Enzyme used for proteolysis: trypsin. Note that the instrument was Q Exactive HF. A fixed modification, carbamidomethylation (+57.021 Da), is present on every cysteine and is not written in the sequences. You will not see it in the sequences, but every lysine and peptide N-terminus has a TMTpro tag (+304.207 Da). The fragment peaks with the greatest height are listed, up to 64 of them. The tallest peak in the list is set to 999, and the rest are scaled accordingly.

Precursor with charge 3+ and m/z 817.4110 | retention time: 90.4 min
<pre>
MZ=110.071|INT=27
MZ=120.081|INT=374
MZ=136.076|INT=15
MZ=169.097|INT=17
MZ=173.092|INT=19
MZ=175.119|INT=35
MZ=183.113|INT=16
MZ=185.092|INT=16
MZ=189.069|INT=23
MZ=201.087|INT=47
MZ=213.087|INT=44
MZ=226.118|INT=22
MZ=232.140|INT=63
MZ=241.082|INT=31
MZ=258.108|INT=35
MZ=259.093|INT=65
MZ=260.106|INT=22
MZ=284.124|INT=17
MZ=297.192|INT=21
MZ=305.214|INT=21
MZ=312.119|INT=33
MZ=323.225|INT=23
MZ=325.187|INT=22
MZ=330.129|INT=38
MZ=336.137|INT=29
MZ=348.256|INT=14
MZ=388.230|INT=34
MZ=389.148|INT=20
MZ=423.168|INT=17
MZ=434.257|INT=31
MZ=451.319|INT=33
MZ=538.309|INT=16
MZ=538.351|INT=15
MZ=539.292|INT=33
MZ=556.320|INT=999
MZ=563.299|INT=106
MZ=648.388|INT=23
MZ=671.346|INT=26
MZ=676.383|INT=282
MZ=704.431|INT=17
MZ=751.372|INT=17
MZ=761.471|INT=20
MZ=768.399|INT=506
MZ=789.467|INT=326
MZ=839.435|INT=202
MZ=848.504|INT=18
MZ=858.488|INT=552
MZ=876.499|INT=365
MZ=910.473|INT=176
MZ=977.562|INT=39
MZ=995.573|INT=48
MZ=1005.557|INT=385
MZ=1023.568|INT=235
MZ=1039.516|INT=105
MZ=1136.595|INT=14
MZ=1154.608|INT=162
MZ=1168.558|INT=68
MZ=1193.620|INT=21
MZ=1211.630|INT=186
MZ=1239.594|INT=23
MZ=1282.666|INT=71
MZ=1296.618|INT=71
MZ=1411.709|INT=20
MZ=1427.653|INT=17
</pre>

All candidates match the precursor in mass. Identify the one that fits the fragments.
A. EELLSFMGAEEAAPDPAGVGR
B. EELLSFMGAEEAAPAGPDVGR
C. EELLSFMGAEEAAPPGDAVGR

Best fit: A

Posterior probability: 99%
Peak assignments: F immonium (120.081) | int AP (169.097) | int AE-28 (173.092) | y1 (175.119) | int PD-28 (185.092) | int MG (189.069) | int AE (201.087) | int PD (213.087) | int PAG (226.118) | y2 (232.140) | int EE-18 (241.082) | int GAE (258.108) | int EE (259.093) | int MGA (260.106) | int APD (284.124) | whole tag (305.214) | int AEE-18 (312.119) | int PAGV (325.187) | int AEE (330.129) | int FMG (336.137) | y4 (388.230) | int MGAE (389.148) | int SFMG (423.168) | b1 (434.257) | y6-17 (539.292) | y6 (556.320) | b2 (563.299) | a3 (648.388) | y7 (671.346) | b3 (676.383) | y8-17 (751.372) | a4 (761.471) | y8 (768.399) | b4 (789.467) | y9 (839.435) | a5 (848.504) | b5-18 (858.488) | b5 (876.499) | y10 (910.473) | a6 (995.573) | b6-18 (1005.557) | b6 (1023.568) | y11 (1039.516) | b7-18 (1136.595) | b7 (1154.608) | y12 (1168.558) | b8-18 (1193.620) | b8 (1211.630) | y13 (1239.594) | b9 (1282.666) | y14 (1296.618) | b10 (1411.709) | y15 (1427.653)